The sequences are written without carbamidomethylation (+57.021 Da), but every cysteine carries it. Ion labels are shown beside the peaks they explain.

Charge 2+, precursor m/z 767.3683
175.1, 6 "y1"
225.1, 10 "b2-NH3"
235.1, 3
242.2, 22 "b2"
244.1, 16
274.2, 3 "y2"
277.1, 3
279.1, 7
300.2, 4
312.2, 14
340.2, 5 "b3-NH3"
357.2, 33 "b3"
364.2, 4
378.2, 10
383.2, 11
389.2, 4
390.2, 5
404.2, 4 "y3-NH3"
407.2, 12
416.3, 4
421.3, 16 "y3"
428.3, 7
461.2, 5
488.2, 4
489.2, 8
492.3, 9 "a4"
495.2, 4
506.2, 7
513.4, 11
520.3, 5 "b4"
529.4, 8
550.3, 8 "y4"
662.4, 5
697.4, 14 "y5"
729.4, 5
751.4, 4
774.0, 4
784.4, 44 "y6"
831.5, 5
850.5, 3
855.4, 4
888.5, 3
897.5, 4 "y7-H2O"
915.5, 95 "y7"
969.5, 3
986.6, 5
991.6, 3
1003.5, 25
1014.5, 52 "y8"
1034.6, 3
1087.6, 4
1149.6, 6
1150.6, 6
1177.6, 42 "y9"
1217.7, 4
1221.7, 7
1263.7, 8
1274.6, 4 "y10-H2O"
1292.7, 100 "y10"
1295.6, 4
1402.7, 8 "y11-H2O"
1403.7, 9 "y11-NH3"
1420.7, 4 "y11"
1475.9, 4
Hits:
- IQDYVMSFEFVR (0.99)
Mods: none; Chemical formula: C71H104N16O20S; Precursor mass error: -7.4 ppm; Bonds covered: 11 of 11; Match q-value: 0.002

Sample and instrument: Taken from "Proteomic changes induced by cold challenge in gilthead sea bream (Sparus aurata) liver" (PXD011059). In terms of species, the sample is from Sparus aurata. Recorded for this sample: material: liver (pool of three fish); time: t2 (end of 4-week cold maintenance at 11 °C); medium: experimental feed formulation; setting: recirculating aquaculture system tanks; extract: urea/thiourea/CHAPS protein extract, filter-aided tryptic digest. Protein cleavage by trypsin. Data were collected on Q-Tof Ultima. Expect fragment mass errors of up to 0.5 m/z.